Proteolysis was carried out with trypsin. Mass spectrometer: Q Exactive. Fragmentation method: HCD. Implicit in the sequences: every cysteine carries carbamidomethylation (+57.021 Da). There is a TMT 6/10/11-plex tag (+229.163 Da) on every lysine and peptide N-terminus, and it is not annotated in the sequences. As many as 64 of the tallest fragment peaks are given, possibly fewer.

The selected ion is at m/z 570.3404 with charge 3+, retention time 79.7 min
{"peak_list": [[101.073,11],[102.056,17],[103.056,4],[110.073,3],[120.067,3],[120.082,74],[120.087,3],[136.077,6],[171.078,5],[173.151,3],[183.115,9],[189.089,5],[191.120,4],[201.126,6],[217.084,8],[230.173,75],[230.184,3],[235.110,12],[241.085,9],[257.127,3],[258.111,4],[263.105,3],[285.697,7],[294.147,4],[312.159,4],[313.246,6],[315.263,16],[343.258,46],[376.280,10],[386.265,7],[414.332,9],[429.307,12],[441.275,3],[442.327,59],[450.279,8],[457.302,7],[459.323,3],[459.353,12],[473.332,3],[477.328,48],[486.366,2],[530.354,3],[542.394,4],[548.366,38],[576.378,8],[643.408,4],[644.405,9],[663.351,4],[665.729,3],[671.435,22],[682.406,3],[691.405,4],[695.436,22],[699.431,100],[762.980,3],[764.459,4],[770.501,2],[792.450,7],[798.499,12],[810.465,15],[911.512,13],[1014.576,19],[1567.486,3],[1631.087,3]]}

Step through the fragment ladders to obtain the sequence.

The neutral mass calculated from the precursor m/z 570.3404 and charge 3+ is 1707.999 Da.

From the C-terminus, the y series, with water plus one proton (19.018) as its origin:
y1 120.067: +101.049 = T
y2 477.328: +357.261 = K(+229.16)
y3 548.366: +71.038 = A
y4 695.436: +147.070 = F
y5 810.465: +115.029 = D
y6 911.512: +101.047 = T
Taking the last y ion from MH+ leaves 797.49 = residues not identified by this step

From a start of one proton (1.007), the b ions read from the N-terminal end:
b1 343.258: +342.251 = L/I with the terminal +229.16
b2 442.327: +99.069 = V
b4 699.431: +257.104 = a gap that could be A + W, or E + Q
b5 798.499: +99.068 = V
b7 1014.576: +216.077 = a gap that could be D + T, or E + S

Reading, N- to C-terminus: LV<257.104>VTDFAKT (unresolved stretches are given as masses). Any L could be I.

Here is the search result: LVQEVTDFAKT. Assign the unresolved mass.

257.104 Da is QE, whose residues add up to 257.101.
Peptide mass: 1707.981 Da (calculated).

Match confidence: 99%
Interpreted peaks:
b4 699.431
tag ion 230.173
Imm-F 120.082
b2 442.327
y2 477.328
b1 343.258
y3 548.366
y4 695.436
a4 671.435
b7 1014.576
y1-H2O 102.056
a1 315.263
y5 810.465
y6 911.512
int(AK) 429.307
b5 798.499
int(DF-CO) 235.110
Imm-Q 101.073
a2 414.332
int(VT-H2O) 183.115
int(FAK) 576.378
int(TD) 217.084
y5-H2O 792.450
int(VT) 201.126
int(TD-CO) 189.089
a3 542.394
int(DFAK) 691.405
int(QE) 258.111
int(DF) 263.105
y1 120.067
y3-H2O 530.354
b4-NH3 682.406
a5 770.501